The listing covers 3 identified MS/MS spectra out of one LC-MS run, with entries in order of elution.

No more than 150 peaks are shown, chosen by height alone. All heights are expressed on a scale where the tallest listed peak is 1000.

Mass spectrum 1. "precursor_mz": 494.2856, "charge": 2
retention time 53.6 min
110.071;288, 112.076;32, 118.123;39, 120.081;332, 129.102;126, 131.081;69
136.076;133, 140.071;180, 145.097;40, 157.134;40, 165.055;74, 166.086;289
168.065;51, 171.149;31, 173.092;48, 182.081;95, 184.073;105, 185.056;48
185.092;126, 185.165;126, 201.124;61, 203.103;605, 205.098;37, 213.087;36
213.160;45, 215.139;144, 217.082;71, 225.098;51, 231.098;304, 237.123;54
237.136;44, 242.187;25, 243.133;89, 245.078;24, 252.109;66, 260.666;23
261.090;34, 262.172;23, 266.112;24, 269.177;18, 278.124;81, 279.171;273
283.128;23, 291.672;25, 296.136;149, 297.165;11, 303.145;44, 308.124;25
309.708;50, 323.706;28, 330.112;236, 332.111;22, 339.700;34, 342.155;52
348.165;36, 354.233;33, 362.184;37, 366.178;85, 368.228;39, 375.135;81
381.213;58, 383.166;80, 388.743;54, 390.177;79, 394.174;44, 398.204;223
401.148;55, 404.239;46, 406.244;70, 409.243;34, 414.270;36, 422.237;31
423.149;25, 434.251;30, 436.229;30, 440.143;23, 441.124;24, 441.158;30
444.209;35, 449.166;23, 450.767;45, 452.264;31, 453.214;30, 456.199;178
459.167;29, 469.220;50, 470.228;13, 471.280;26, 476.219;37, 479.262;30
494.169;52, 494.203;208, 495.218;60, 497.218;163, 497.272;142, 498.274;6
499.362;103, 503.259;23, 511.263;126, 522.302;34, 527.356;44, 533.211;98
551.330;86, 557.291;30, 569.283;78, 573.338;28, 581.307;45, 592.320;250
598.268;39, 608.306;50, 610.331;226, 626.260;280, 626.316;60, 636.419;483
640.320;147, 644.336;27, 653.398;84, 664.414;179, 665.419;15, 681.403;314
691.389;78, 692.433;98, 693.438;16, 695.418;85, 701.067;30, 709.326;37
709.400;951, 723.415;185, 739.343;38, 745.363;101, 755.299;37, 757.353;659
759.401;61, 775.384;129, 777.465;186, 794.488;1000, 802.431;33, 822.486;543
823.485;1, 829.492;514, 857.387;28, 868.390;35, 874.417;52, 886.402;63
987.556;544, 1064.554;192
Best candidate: SAHSKVVIF (99%)
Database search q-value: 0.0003 | Protein: Ubiquitin-conjugating enzyme E2 variant 3 (UEVLD, Q8IX04) | Residues whose order the peaks leave open: none
Peaks accounted for: 794.488: a8 | 709.400: b7 | 822.486: b8 | 829.492: y7 | 120.081: imm. F | 681.403: a7 | 166.086: y1 | 110.071: imm. H | 279.171: y2 | 592.320: b6-18 | 610.331: b6 | 296.136: b3 | 511.263: b5 | 692.433: y6 | 278.124: b3-18 | 383.166: b4 | 691.389: b7-18 | 406.244: y7-18^2+ | 131.081: a2 | 450.767: y8^2+ | 414.270: int SKVV | 452.264: int HSKV | 693.438: y6 13C | 823.485: b8 13C

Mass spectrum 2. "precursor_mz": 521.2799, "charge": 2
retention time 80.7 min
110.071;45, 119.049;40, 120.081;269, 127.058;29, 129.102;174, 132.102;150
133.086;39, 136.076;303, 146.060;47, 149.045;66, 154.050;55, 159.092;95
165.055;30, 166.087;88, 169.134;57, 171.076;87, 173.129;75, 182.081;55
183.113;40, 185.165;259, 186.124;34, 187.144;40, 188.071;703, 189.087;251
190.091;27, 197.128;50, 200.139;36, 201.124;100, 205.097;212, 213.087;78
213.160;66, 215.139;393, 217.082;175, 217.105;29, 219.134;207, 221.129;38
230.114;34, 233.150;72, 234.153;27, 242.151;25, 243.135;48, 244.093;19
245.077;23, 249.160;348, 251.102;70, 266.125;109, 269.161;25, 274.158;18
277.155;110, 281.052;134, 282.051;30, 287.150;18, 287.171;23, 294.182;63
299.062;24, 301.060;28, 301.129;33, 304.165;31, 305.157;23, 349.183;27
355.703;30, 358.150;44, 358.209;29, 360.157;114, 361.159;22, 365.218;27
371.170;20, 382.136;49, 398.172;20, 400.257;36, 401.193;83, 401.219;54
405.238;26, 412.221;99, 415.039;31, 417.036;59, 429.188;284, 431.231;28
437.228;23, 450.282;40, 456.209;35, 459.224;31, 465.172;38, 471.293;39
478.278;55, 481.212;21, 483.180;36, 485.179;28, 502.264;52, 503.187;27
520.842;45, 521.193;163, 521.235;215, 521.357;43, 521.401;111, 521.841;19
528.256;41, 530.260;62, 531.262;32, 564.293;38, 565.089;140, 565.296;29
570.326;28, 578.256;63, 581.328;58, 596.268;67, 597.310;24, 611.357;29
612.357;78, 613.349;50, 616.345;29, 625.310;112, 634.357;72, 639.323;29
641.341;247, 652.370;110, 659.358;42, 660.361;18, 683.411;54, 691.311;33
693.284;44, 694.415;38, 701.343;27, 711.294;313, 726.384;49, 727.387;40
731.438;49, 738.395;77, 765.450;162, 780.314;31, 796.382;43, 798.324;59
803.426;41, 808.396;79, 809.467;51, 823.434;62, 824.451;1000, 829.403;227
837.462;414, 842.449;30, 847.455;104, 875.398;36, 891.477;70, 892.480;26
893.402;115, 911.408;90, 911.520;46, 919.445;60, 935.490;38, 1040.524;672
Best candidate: LVAGHYPVW (99%)
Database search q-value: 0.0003 | Protein: Tartrate-resistant acid phosphatase type 5 (ACP5, P13686) | Residues whose order the peaks leave open: L1-V2, A3-G4
Peaks accounted for: 837.462: b8 | 136.076: imm. Y | 185.165: a2 | 641.341: b6 | 829.403: y7 | 205.097: y1 | 159.092: imm. W | 738.395: b7 | 213.160: b2 | 478.278: b5 | 401.219: y3 | 809.467: a8 | 613.349: a6 | 110.071: imm. H | 450.282: a5 | 304.165: y2 | 701.343: y5
Probable co-eluting peptide: SEPDFVAKF, charge 2, m/z 520.26; its peaks: 166.087: y1 | 217.082: b2 | 294.182: y2 | 365.218: y3 | 611.357: y5 | 726.384: y6 | 823.434: y7

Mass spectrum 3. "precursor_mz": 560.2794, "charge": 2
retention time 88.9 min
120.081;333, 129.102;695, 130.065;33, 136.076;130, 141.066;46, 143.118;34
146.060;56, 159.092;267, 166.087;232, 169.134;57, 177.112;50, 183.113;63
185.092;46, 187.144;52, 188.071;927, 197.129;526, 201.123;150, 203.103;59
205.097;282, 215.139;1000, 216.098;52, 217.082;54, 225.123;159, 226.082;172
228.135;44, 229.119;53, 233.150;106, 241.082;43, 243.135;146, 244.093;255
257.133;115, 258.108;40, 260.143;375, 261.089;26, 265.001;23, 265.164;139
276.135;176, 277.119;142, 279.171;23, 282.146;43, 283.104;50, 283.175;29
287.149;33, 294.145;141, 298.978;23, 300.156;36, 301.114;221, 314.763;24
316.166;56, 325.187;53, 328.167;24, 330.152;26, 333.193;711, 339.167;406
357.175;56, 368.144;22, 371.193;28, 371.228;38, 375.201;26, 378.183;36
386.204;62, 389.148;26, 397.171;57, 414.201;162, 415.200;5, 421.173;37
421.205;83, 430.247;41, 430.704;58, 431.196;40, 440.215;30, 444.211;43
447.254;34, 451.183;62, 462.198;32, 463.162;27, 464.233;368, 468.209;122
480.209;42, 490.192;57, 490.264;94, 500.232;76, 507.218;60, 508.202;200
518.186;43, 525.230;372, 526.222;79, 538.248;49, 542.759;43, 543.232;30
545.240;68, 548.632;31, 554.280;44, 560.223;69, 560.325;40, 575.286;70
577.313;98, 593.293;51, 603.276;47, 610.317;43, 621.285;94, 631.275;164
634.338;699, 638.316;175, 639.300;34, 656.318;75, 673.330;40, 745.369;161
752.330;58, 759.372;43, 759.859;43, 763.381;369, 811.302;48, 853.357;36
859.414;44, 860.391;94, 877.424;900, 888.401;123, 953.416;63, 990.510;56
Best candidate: ELNEGLMKW (99%)
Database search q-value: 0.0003 | Protein: ETS-related transcription factor Elf-3 (ELF3, P78545) | Residues whose order the peaks leave open: none
Peaks accounted for: 215.139: a2 | 877.424: y7 | 333.193: y2 | 634.338: y5 | 339.167: b3-18 | 260.143: int MK | 525.230: b5-18 | 763.381: y6 | 464.233: y3 | 205.097: y1 | 159.092: imm. W | 244.093: int NE | 301.114: int NEG | 638.316: b6-18 | 226.082: int NE-18 | 414.201: int LNEG | 745.369: y6-18 | 225.123: b2-18 | 243.135: b2 | 468.209: b4-18 | 577.313: y4 | 860.391: y7-17 | 430.704: y7-17^2+ | 990.510: y8 | 316.166: y2-17 | 357.175: b3 | 216.098: int NE-28 | 283.104: int NEG-18 | 859.414: y7-18 | 228.135: int LN | 282.146: int EGL-18 | 430.247: int GLMK | 431.196: int EGLM | 300.156: int EGL | 639.300: b6-17 | 415.200: int LNEG 13C

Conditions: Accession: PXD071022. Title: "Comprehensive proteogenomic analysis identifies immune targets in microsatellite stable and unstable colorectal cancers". The biological source of the sample is Homo sapiens. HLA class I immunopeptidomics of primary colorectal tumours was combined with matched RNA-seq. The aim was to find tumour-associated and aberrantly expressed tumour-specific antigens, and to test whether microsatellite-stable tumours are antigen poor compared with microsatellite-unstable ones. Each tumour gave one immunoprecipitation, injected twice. Experimental condition: material: primary tumor tissue (large intestine); clinical group: colorectal adenocarcinoma; extract: HLA class I peptides (W6/32 immunoprecipitation). Digestion enzyme: none used. The mass spectrometer used for acquisition was Orbitrap Ascend.